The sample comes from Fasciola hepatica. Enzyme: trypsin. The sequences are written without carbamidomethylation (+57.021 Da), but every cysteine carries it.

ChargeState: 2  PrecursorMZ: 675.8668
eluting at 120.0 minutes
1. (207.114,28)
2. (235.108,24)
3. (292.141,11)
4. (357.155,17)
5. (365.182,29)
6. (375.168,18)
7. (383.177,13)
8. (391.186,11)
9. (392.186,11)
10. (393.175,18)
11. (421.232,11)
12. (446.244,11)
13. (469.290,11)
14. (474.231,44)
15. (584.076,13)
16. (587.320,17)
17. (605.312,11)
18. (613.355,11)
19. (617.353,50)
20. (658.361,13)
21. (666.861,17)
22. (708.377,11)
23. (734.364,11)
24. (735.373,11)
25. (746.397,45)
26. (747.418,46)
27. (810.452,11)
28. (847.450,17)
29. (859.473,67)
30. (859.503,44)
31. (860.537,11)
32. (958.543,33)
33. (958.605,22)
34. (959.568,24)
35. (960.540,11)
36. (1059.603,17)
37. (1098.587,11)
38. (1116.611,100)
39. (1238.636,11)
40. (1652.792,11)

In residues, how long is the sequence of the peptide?
It contains 12 residues.

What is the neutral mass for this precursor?
Subtract 1.00728 from the m/z and multiply the result by 2: 1349.719 Da.

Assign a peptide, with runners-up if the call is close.
SFGTVLEIITDR
Probability: 99%
Alternatives: none found

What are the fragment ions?
207.11 a2 | 235.11 b2 | 365.18 y6-NH3²⁺ | 375.17 b4-H2O | 391.19 y3 | 393.18 b4 | 421.23 y7-H2O²⁺ | 474.23 b5-H2O | 587.32 b6-H2O | 617.35 y5 | 666.86 parent-H2O²⁺ | 734.36 b7 | 746.40 y6 | 847.45 b8 | 859.50 y7 | 958.54 y8 | 960.54 b9 | 1059.60 y9 | 1098.59 y10-H2O | 1116.61 y10

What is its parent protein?
Eukaryotic peptide chain release factor subunit 1 (D915_009462, A0A4E0R2K2), residues 332 to 343.

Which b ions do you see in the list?
b2, b4, b7, b8 and b9.

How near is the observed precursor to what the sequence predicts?
The calculated m/z equals 675.8668; accordingly, the error equals 0.0 ppm.

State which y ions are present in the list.
y3, y5, y6, y7, y8, y9 and y10.